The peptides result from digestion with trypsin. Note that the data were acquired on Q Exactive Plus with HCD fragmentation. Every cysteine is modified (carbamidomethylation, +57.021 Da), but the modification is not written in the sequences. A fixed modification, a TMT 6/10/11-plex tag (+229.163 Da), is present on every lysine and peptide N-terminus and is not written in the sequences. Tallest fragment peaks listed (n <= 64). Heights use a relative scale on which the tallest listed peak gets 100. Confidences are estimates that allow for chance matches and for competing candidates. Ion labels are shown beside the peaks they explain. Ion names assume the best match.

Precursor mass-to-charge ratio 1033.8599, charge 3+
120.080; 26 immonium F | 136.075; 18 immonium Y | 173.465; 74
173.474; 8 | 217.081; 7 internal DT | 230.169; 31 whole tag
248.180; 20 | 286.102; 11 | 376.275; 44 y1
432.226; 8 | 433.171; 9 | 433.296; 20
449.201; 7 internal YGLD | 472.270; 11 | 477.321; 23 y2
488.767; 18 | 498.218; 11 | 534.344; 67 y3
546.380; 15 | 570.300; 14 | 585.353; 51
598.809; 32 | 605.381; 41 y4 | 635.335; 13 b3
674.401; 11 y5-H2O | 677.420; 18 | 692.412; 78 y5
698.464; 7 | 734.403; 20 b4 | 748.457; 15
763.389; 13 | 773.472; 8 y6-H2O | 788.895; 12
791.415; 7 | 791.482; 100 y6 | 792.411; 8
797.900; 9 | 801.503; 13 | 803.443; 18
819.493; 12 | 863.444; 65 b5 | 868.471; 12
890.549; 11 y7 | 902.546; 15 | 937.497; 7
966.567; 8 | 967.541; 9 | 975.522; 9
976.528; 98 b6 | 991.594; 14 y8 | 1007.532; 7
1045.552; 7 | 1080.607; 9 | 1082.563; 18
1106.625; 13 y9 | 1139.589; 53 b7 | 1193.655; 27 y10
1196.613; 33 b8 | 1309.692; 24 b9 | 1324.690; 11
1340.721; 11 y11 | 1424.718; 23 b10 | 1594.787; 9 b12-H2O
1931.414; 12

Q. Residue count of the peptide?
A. 24 residues in total.

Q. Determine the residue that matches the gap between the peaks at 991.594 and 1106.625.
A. That is a gap of 115.031, so it matches aspartate (D) (residue mass 115.027).

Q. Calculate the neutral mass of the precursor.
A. By the relation M = (m/z − 1.00728) × 3, M is 3098.558 Da.

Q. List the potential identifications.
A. {"YQNVELYGLDTSFFSDTVVSAGTK": "90%"}

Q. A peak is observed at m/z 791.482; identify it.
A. The peak at m/z 791.482 comes from y6, that is, the last 6 residues (VSAGTK), charge 1+.

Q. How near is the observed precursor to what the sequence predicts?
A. -8.9 ppm, based on a calculated m/z of 1033.8691.

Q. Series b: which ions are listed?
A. b3, b4, b5, b6, b7, b8, b9 and b10.

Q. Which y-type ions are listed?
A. y1, y2, y3, y4, y5, y6, y7, y8, y9, y10 and y11.